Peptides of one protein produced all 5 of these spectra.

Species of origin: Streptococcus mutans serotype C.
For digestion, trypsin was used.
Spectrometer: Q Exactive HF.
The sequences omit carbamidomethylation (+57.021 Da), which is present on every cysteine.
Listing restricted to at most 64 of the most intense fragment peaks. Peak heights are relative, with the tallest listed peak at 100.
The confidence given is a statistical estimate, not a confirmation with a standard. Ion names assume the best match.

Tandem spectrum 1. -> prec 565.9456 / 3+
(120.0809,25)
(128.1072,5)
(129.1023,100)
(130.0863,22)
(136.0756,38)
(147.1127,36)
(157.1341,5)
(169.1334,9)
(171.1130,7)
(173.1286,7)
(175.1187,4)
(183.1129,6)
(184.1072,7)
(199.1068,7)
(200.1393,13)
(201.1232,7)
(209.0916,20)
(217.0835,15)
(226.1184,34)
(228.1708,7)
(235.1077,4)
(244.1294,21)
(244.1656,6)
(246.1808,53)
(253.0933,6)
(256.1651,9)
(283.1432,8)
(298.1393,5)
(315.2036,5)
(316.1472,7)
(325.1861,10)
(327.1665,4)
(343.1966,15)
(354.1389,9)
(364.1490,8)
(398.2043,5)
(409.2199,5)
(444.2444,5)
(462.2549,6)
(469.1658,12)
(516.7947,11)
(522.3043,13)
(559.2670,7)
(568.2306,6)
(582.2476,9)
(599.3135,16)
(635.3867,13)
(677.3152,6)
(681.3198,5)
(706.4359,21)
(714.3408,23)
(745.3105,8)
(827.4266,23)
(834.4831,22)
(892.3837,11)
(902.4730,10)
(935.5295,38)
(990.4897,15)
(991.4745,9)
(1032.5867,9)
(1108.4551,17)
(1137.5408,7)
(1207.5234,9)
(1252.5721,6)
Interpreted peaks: 147.11 (y1 +K) | 246.18 (y2 +V) | 462.25 (y4 +TD) | 599.31 (y5 +H) | 714.34 (y6 +D) | 827.43 (y7 +L) | 990.49 (y8 +Y) | 1252.57 (y10 +DF) | 677.32 (y11++ +T) | 244.13 (b2 +DK) | 343.20 (b3 +V) | 444.24 (b4 +T) | 559.27 (b5 +D) | 129.10 (y1-H2O) | 130.09 (y1-NH3) | 228.17 (y2-H2O) | 226.12 (b2-H2O) | 325.19 (b3-H2O) | 315.20 (a3) | 173.13 (int VT-CO) | 183.11 (int VT-H2O) | 201.12 (int VT) | 217.08 (int TD) | 253.09 (int DH) | 298.14 (int VTD-H2O) | 316.15 (int VTD) | 354.14 (int DHT) | 364.15 (int TDF) | 469.17 (int DHTD) | 120.08 (immonium F) | 136.08 (immonium Y)
Ranking:
1) DKVTDFYLDHTDVK	0.99

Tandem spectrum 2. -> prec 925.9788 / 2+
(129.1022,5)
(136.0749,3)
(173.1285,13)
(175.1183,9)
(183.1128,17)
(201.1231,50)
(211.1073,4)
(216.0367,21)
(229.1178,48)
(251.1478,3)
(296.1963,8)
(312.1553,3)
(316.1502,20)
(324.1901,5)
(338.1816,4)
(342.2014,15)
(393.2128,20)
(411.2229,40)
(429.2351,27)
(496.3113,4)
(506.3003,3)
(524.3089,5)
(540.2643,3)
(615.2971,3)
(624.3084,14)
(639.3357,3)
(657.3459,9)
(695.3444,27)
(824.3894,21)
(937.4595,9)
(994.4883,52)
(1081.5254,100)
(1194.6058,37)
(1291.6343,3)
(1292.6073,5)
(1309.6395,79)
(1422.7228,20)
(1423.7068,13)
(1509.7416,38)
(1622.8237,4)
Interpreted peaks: 175.12 (y1 +R) | 338.18 (y2 +Y) | 624.31 (y5 +GTQ) | 695.34 (y6 +A) | 824.39 (y7 +E) | 937.46 (y8 +L) | 994.49 (y9 +G) | 1081.53 (y10 +S) | 1194.61 (y11 +I) | 1309.64 (y12 +D) | 1422.72 (y13 +I) | 1509.74 (y14 +S) | 1622.82 (y15 +I) | 229.12 (b2 +EV) | 342.20 (b3 +I) | 429.24 (b4 +S) | 657.35 (b6 +ID) | 1291.63 (y12-H2O) | 1292.61 (y12-NH3) | 211.11 (b2-H2O) | 324.19 (b3-H2O) | 411.22 (b4-H2O) | 524.31 (b5-H2O) | 639.34 (b6-H2O) | 201.12 (a2) | 316.15 (int SID) | 136.07 (immonium Y)
Ranking:
1) EVISIDISGLEAGTQYR	0.99

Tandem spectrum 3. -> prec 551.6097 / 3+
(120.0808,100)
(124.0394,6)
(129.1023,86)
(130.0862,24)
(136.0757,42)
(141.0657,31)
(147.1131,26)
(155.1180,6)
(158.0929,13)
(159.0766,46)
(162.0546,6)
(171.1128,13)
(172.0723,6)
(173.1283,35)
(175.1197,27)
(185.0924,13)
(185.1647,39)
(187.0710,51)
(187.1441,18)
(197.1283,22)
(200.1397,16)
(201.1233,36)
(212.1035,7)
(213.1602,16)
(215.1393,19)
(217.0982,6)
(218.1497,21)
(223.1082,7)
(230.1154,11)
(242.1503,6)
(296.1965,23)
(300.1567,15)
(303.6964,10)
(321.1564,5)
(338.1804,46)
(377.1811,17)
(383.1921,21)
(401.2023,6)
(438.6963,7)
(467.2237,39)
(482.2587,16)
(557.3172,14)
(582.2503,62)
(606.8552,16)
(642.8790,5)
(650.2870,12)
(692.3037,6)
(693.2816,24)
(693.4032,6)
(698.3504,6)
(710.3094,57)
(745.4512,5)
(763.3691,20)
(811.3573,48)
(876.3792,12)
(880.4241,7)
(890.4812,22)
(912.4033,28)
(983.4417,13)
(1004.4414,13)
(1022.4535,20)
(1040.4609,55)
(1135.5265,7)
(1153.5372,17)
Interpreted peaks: 175.12 (y1 +R) | 338.18 (y2 +Y) | 467.22 (y3 +E) | 582.25 (y4 +D) | 710.31 (y5 +Q) | 811.36 (y6 +T) | 912.40 (y7 +T) | 983.44 (y8 +A) | 1040.46 (y9 +G) | 1153.54 (y10 +I) | 187.07 (b2 +GE) | 300.16 (b3 +L) | 401.20 (b4 +T) | 158.09 (y1-NH3) | 321.16 (y2-NH3) | 692.30 (y5-H2O) | 693.28 (y5-NH3) | 1022.45 (y9-H2O) | 1135.53 (y10-H2O) | 383.19 (b4-H2O) | 482.26 (b5-H2O) | 159.08 (a2) | 171.11 (int IG) | 173.13 (int TV-CO) | 185.16 (int VI-CO) | 187.14 (int LT-CO) | 197.13 (int LT-H2O) | 201.12 (int TV) | 212.10 (int TQ-H2O) | 213.16 (int VI) | 215.14 (int LT) | 230.12 (int TQ) | 242.15 (int IGA) | 136.08 (immonium Y)
Ranking:
1) GELTVIGATTQDEYR	0.99

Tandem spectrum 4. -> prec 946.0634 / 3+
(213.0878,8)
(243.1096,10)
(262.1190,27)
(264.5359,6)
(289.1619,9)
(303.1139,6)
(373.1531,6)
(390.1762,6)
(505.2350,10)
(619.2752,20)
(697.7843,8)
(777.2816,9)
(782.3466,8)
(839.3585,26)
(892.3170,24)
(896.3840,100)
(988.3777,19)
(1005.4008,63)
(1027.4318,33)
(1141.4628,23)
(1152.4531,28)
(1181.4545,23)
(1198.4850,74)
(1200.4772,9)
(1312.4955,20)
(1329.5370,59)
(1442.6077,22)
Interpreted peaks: 289.16 (y2 +NR) | 505.24 (y4 +SE) | 619.28 (y5 +N) | 782.35 (y6 +Y) | 839.36 (y7 +G) | 896.38 (y8 +G) | 1027.43 (y9 +M) | 1141.46 (y10 +N) | 1198.49 (y11 +G) | 1329.54 (y12 +M) | 1442.61 (y13 +L) | 213.09 (b2 +DP) | 777.28 (b7) | 892.32 (b8 +D) | 1005.40 (b9 +I) | 1152.45 (b10 +F) | 1181.45 (y11-NH3) | 1312.50 (y12-NH3) | 988.38 (b9-NH3) | 243.11 (int NQ) | 262.12 (int FN) | 303.11 (int GNM) | 390.18 (int FNQ)
Ranking:
1) DPFGNMDDIFNQLMGNMGGYNSENR	0.99

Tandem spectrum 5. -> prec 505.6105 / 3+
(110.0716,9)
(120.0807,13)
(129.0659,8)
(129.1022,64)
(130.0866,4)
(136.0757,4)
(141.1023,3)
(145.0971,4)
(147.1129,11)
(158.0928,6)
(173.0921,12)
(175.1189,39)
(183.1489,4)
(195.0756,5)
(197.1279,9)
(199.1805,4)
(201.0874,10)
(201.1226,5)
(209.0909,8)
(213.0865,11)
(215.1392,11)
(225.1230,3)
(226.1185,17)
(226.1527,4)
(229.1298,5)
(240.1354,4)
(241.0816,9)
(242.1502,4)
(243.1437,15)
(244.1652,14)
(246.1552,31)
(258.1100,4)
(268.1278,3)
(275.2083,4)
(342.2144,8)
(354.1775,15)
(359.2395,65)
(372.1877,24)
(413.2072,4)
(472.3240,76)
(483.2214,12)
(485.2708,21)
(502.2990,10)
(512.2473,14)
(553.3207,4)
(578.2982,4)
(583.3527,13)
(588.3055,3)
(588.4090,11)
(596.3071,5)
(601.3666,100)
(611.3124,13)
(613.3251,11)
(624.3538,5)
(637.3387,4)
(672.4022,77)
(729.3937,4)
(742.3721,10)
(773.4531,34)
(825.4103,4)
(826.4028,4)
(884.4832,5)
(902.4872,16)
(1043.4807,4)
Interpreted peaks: 175.12 (y1 +R) | 246.16 (y2 +A) | 359.24 (y3 +L) | 472.32 (y4 +I) | 601.37 (y5 +E) | 672.40 (y6 +A) | 773.45 (y7 +T) | 902.49 (y8 +E) | 243.14 (b2 +NK) | 372.19 (b3 +E) | 485.27 (b4 +I) | 613.33 (b5 +Q) | 742.37 (b6 +E) | 158.09 (y1-NH3) | 229.13 (y2-NH3) | 342.21 (y3-NH3) | 583.35 (y5-H2O) | 884.48 (y8-H2O) | 226.12 (b2-NH3) | 354.18 (b3-H2O) | 596.31 (b5-NH3) | 825.41 (b7-H2O) | 413.21 (b7-H2O++) | 145.10 (int TA-CO) | 173.09 (int TA) | 201.09 (int AE) | 242.15 (int IQ) | 258.11 (int QE)
Ranking:
1) NKEIQETAEILAR	0.99

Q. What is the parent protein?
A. ATP-dependent Clp protease ATP-binding subunit (IGS65_003420, A0AAX1K4C1).

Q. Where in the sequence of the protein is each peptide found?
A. DPFGNMDDIFNQLMGNMGGYNSENR (8-32), NKEIQETAEILAR (100-112), EVISIDISGLEAGTQYR (152-168), GELTVIGATTQDEYR (224-238), DKVTDFYLDHTDVK (672-685).

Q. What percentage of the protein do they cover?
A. 12% of the sequence (84 out of 701 residues).